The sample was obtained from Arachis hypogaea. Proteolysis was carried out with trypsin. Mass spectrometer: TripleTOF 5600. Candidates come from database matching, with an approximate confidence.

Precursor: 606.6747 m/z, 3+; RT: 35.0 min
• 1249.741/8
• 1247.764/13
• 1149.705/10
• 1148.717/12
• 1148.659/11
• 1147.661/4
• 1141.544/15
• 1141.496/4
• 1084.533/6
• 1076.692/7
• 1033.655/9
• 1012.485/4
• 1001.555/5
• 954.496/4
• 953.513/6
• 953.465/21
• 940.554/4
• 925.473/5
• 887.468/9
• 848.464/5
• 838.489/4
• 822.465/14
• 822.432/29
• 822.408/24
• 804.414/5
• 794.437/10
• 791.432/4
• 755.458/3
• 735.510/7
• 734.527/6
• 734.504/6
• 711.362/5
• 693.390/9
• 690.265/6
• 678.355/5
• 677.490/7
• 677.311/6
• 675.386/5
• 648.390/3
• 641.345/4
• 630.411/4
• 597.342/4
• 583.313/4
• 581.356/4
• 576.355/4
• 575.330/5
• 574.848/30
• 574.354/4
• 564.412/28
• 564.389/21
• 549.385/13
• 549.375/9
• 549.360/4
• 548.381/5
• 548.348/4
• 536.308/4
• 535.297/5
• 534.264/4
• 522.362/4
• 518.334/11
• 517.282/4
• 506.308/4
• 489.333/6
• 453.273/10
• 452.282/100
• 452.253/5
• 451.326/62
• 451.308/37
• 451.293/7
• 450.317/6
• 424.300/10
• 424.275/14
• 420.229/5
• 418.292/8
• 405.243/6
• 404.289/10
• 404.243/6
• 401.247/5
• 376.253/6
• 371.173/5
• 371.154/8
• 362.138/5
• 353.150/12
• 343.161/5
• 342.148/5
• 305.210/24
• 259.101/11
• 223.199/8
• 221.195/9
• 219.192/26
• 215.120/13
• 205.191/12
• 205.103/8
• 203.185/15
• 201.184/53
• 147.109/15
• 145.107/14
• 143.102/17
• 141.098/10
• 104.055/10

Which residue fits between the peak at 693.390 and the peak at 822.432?
The interval measures 129.042 and matches glutamate (E), residue mass 129.043.

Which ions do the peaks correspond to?
451.326 y1+ | 564.412 y2+ | 677.490 y3+ | 734.504 y4+ | 452.282 b1+ | 693.390 b4+ | 822.432 b5+ | 953.465 b6+ | 1141.544 b8+ | 675.386 b4-H2O+ | 804.414 b5-H2O+ | 794.437 a5+ | 925.473 a6+ | 104.055 immonium M

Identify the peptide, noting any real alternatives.
* [+304.2054]-FPGSEMMGIIK[+304.2054] (0.99)

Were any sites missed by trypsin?
There are none.

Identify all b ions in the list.
b1, b4, b5, b6 and b8.

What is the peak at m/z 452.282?
At m/z 452.282 the ion is b1+, which denotes the first residue (F), charge 1+.

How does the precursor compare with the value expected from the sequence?
theoretical_mz=606.6753; error=-1.0 ppm.